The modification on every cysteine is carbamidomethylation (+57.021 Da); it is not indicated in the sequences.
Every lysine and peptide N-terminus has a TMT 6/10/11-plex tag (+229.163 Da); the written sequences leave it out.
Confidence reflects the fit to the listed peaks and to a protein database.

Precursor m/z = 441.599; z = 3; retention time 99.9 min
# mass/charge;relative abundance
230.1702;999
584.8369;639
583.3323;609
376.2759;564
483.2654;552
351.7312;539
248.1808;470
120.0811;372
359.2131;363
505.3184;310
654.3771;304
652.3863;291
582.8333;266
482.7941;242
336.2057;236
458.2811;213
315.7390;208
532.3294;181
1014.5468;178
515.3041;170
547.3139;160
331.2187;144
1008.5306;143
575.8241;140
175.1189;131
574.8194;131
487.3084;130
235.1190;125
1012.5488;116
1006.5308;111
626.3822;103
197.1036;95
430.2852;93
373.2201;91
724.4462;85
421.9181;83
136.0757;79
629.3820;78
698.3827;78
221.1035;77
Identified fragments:
y1: 376.2759
y2: 505.3184
y3: 652.3863
y6^2: 482.7941
b1: 359.2131
b2: 458.2811
b3: 515.3041
b4^2: 336.2057
b4-NH3: 654.3771
a1: 331.2187
a2: 430.2852
a3: 487.3084
imm F: 120.0811
whole tag: 230.1702
Call: EVGRFEK
Conf.: 99%
Calculated mass: 1321.7760 Da
Share of listed intensity explained: 45%
Backbone bonds with an ion: 6 of 6
Source protein: Sorting nexin-2 (SNX2, O60749)
Position in protein: 474-480
Protein's organism: Homo sapiens
Observed mass: 1321.775 Da

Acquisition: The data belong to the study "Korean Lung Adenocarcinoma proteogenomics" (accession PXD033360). The sample was sourced from Homo sapiens. Sample conditions: material: lung tissue; clinical group: never-smoker lung adenocarcinoma without EGFR or ALK alteration; extract: tryptic peptides, high-pH reversed-phase fraction, global proteome; fraction: 19. Proteins were proteolysed with trypsin. The fragmentation method was HCD, and the measurements were made on Q Exactive.